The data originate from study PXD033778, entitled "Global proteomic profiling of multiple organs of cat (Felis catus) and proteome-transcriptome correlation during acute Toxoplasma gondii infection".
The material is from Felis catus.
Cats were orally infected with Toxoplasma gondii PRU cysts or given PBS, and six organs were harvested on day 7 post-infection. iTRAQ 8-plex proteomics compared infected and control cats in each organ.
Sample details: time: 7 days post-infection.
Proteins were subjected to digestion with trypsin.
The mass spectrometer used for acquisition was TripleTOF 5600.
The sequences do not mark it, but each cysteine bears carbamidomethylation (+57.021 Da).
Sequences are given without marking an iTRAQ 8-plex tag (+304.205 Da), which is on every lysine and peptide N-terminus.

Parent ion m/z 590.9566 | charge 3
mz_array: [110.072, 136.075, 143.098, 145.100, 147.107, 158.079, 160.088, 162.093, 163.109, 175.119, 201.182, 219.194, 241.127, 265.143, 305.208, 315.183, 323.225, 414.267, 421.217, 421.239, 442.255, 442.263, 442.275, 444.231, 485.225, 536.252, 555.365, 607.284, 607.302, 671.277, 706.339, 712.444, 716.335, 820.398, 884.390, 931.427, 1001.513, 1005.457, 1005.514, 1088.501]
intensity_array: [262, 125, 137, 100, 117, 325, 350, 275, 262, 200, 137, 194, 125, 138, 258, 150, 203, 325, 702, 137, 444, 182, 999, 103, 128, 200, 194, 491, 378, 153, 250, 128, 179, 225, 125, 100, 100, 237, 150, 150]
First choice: HIM[+15.9949]GQNVADYM[+15.9949]R (very high)
Mods: oxidation on M3 and oxidation on M11 | Formula: C67[13C]7H119N22[15N]O23S2 | Calculated monoisotopic mass: 1769.8496 Da | Precursor mass error: -0.9 ppm | Intensity explained: 40% | Bonds covered: 7 of 11 | Source protein: Large ribosomal subunit protein uL18 (RPL5, A0ABI7XNL3) | Position in protein: 272-283 | Observed mass: 1769.848 Da | Residues whose order the peaks leave open: M3-Q5, A8-D9, Y10-M11
Peak labels: 175.12 (y1 +R), 485.23 (y3 +YM[+15.9949]), 671.28 (y5 +AD), 884.39 (y7 +NV), 442.28 (b1 +H), 555.37 (b2 +I), 444.23 (b5 2+ +M[+15.9949]GQ), 1001.51 (b6 +N), 421.22 (y3-CH4SO), 607.28 (y5-CH4SO), 820.40 (y7-CH4SO), 110.07 (imm H), 136.08 (imm Y)